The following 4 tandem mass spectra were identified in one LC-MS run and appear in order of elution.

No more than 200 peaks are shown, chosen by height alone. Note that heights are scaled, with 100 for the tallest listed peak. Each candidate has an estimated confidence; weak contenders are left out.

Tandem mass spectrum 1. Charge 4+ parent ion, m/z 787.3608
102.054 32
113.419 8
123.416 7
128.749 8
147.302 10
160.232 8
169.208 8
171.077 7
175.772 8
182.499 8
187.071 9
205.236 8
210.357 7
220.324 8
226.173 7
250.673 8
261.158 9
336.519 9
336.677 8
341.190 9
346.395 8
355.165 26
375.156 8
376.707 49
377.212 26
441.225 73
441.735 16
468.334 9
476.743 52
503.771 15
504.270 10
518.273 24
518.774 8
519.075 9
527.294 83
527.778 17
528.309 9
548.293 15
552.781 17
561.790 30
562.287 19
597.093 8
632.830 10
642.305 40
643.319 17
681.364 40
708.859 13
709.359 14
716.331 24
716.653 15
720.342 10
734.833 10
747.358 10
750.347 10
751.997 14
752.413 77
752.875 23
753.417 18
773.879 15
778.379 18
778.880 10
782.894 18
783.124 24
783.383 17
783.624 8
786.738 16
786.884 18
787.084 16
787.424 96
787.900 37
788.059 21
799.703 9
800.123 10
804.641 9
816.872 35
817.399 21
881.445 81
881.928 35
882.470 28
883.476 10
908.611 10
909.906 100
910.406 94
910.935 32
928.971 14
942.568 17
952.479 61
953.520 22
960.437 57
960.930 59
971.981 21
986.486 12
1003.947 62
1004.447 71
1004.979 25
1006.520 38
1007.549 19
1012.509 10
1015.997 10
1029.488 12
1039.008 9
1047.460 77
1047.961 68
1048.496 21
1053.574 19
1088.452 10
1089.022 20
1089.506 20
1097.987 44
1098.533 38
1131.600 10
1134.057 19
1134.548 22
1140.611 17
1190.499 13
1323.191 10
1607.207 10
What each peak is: 261.158 y2; 642.305 y5; 1006.520 y9; 816.872 y15++; 909.906 y17++; 960.437 y18++; 1003.947 y19++; 1047.460 y20++; 1097.987 y21++; 527.294 b5; 681.364 b7; 341.190 b7++; 752.413 b8; 376.707 b8++; 881.445 b9; 441.225 b9++; 952.479 b10; 476.743 b10++; 518.273 b11-H2O++; 561.790 b12-H2O++; 783.124 precursor-NH3++++; 187.071 GE internal; 102.054 imm. E; 377.212 b8++ 13C; 518.774 b11-H2O++ 13C; 562.287 b12-H2O++ 13C; 753.417 b8 13C; 910.406 y17++ 13C; 1004.447 y19++ 13C; 1047.961 y20++ 13C
Assignment: ARVAEPGAEATSSTGEESGSEHPPAVPM(ox)HNK (90%)
Chemical formula: C129H204N40O50S | Cleavages seen: 13 of 30 | Protein's organism: Homo sapiens

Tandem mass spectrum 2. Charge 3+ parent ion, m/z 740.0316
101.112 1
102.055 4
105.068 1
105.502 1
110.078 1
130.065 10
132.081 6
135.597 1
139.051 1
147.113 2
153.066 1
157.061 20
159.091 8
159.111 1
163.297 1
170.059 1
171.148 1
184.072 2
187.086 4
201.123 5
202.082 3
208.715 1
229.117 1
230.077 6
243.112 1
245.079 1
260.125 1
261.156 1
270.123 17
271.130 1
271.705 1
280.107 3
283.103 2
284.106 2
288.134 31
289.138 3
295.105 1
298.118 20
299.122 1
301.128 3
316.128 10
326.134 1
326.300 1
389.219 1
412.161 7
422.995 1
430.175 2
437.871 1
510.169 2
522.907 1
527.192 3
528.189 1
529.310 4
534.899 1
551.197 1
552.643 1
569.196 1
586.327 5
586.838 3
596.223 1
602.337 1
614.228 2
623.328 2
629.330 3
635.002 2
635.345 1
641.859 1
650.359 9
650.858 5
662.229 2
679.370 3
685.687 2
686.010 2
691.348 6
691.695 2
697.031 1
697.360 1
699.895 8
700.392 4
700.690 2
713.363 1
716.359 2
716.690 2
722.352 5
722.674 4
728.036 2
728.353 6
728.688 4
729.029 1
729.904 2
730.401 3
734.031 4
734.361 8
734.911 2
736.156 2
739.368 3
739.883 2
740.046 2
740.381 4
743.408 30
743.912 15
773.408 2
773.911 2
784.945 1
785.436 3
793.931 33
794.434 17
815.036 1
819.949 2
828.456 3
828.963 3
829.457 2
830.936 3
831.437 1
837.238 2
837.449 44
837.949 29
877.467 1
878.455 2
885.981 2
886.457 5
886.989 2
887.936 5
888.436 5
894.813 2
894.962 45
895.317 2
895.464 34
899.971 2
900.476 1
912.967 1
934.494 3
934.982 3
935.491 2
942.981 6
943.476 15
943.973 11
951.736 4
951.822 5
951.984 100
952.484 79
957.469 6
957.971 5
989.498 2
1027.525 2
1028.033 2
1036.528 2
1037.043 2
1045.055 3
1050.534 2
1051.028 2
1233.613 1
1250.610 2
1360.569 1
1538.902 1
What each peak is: 147.113 y1; 529.310 y9++; 586.327 y10++; 650.359 y11++; 699.895 y12++; 743.408 y13++; 793.931 y14++; 837.449 y15++; 894.962 y16++; 951.984 y17++; 316.128 b2; 430.175 b3; 886.457 y16-NH3++; 942.981 y17-H2O++; 943.476 y17-NH3++; 298.118 b2-H2O; 412.161 b3-H2O; 527.192 b4-H2O; 102.055 a1; 288.134 a2; 734.031 precursor-H2O+++; 734.361 precursor-NH3+++; 202.082 ND-CO internal; 230.077 ND internal; 301.128 WN internal; 159.091 imm. W; 289.138 a2 13C; 299.122 b2-H2O 13C; 650.858 y11++ 13C; 700.392 y12++ 13C; 743.912 y13++ 13C; 794.434 y14++ 13C; 837.949 y15++ 13C; 895.464 y16++ 13C; 943.973 y17-NH3++ 13C; 952.484 y17++ 13C
Assignment: EWNDSTSVQNPTRLREASK (99%)
Chemical formula: C92H148N30O34 | Cleavages seen: 10 of 18 | Protein's organism: Homo sapiens

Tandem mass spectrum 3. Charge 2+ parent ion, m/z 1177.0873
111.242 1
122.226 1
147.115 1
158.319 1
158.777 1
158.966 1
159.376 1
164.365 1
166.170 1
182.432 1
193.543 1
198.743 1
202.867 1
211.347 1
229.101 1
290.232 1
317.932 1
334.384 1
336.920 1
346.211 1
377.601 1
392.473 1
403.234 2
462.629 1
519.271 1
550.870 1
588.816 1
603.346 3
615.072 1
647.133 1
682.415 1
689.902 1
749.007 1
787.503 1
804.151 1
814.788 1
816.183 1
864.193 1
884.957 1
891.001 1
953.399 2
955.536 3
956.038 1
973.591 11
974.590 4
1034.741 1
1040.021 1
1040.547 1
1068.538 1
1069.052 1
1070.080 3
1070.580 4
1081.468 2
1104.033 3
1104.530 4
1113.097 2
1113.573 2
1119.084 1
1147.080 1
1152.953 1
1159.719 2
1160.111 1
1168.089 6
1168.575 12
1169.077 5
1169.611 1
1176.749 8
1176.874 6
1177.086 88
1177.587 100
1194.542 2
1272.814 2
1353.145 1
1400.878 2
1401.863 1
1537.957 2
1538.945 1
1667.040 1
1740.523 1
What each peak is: 147.115 y1; 346.211 y4; 403.234 y5; 603.346 y7; 891.001 y17++; 955.536 y18++; 1040.021 b19++; 1068.538 b20++; 1104.033 b21++; 1168.089 precursor-H2O++; 1168.575 precursor-NH3++; 956.038 y18++ 13C; 1104.530 b21++ 13C; 1169.077 precursor-NH3++ 13C
Assignment: VDNDENEHQLSLRTVSLGAGAK (90%)
Chemical formula: C97H161N31O37 | Cleavages seen: 8 of 21 | Protein's organism: Homo sapiens

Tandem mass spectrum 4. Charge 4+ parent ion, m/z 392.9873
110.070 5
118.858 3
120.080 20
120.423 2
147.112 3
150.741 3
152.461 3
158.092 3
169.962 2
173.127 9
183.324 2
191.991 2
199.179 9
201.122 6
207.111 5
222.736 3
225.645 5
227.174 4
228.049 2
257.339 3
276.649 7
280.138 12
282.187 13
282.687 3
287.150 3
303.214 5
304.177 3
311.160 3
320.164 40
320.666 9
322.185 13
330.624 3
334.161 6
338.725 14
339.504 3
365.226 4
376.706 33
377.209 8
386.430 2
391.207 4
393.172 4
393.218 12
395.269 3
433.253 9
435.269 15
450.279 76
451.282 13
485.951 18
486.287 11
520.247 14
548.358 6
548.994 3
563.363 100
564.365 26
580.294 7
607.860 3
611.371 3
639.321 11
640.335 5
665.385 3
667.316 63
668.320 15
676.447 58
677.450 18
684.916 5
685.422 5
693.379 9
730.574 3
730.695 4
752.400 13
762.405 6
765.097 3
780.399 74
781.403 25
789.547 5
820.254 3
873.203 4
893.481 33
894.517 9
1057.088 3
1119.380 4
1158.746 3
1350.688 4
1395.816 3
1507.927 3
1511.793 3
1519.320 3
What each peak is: 147.112 y1; 303.214 y2; 450.279 y3; 225.645 y3++; 563.363 y4; 282.187 y4++; 676.447 y5; 338.725 y5++; 395.269 y6++; 611.371 y9++; 684.916 y10++; 485.951 y11+++; 201.122 b2; 780.399 b6; 893.481 b7; 433.253 y3-NH3; 173.127 a2; 752.400 a6; 199.179 LL-CO internal; 227.174 LL internal; 304.177 FR internal; 391.207 SFR internal; 520.247 SFRE internal; 120.080 imm. F; 282.687 y4++ 13C; 451.282 y3 13C; 486.287 y11+++ 13C; 564.365 y4 13C; 677.450 y5 13C; 685.422 y10++ 13C; 781.403 b6 13C
Assignment: LSFREFLLIFRK (99%)
Chemical formula: C77H121N19O16 | Cleavages seen: 9 of 11 | Protein's organism: Homo sapiens

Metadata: The sample was taken from Homo sapiens. The peptides result from digestion with trypsin. Ion dissociation was performed by HCD.